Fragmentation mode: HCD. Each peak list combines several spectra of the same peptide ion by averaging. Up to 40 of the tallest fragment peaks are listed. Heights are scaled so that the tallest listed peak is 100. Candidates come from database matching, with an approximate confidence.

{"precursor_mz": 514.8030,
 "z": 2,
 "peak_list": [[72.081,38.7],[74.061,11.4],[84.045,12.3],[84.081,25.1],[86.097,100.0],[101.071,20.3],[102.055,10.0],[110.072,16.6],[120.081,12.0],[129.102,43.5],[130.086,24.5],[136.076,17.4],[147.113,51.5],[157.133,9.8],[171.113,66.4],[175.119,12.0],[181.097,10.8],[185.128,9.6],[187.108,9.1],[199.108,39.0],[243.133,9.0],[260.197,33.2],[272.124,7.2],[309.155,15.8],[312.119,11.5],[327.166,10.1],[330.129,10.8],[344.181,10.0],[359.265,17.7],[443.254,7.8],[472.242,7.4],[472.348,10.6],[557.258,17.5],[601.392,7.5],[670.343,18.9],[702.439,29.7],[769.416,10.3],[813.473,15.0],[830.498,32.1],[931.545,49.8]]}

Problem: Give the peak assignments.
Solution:
147.113: y1 +K
260.197: y2 +L
359.265: y3 +V
472.348: y4 +I
601.392: y5 +E
702.439: y6 +T
830.498: y7 +Q
931.545: y8 +T
199.108: b2 +PT
327.166: b3 +Q
557.258: b5 +TE
670.343: b6 +I
769.416: b7 +V
129.102: y1-H2O
130.086: y1-NH3
813.473: y7-NH3
181.097: b2-H2O
309.155: b3-H2O
171.113: a2
243.133: EI internal
344.181: TEI internal
443.254: TEIV internal
472.242: QTEI internal
72.081: imm V
74.061: imm T
84.045: imm E-H2O
84.081: imm K-NH3
86.097: imm L/I
101.071: imm Q
102.055: imm E

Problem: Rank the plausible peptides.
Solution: PTQTEIVLK
Confidence: 99%
Not ruled out: none

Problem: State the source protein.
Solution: Large ribosomal subunit protein uL6 (rplF, P0AG55), residues 126 to 134.

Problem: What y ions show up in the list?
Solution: y1, y2, y3, y4, y5, y6, y7 and y8.

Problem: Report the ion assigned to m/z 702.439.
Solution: Peak at m/z 702.439, assigned y6: the last 6 residues (TEIVLK), charge 1+.

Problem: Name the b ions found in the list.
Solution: b2, b3, b5, b6 and b7.